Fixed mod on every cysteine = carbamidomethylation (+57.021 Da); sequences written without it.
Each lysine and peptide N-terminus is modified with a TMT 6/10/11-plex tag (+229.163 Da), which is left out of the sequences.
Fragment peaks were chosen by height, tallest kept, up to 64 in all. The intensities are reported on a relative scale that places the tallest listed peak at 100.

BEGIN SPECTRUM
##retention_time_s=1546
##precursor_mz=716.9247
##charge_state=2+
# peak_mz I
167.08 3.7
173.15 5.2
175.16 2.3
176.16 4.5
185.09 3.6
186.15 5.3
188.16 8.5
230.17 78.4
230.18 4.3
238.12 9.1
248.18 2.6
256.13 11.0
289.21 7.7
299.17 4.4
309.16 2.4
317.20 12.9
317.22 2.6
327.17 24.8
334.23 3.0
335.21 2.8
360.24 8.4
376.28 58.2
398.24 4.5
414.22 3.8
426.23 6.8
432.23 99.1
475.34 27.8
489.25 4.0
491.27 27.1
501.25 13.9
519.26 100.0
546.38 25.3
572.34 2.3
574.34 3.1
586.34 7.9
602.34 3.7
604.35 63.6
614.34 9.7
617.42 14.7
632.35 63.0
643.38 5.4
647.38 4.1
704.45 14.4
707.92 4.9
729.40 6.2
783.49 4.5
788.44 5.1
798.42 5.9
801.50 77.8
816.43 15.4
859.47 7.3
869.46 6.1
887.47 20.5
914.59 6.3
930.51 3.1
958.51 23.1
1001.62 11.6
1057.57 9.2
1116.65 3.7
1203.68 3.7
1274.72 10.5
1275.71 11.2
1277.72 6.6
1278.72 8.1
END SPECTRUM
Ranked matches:
#1 SDSLPSAAVK, probability 99%
Modified residues: only the fixed ones | Chemical formula: C57[13C]8H111N13[15N]2O20 | Calculated mass: 1431.8339 Da | Mass error: +0.7 ppm | Explained intensity: 87% | Source protein: Reticulon-3 (Rtn3, Q6RJR6) | Precursor neutral mass: 1431.835 Da | Residues the ladder does not order: none
Fragment annotation:
  519.26 b3
  432.23 b2
  230.17 cleaved tag
  801.50 y6
  604.35 a4
  632.35 b4
  376.28 y1
  475.34 y2
  491.27 a3
  546.38 y3
  327.17 int(PSAA)
  958.51 b8
  887.47 b7
  816.43 b6
  617.42 y4
  704.45 y5
  501.25 b3-H2O
  317.20 b1
  1001.62 y8
  256.13 int(PSA)
  614.34 b4-H2O
  1057.57 b9
  238.12 int(PSA-H2O)
  289.21 a1
  859.47 a7
  426.23 int(PSAAV)
  914.59 y7
  729.40 b5
  869.46 b7-H2O
  798.42 b6-H2O
  788.44 a6
  707.92 precursor-H2O++
  783.49 y6-H2O
  414.22 b2-H2O
  167.08 int(PS-H2O)
  1116.65 y9
  185.09 int(PS)
  930.51 a8

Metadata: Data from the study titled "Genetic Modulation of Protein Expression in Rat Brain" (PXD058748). The analysed material came from Rattus norvegicus. Recorded for this sample: material: whole brain. Peptides were produced with trypsin as the protease. Run on Orbitrap Fusion, fragmented with HCD.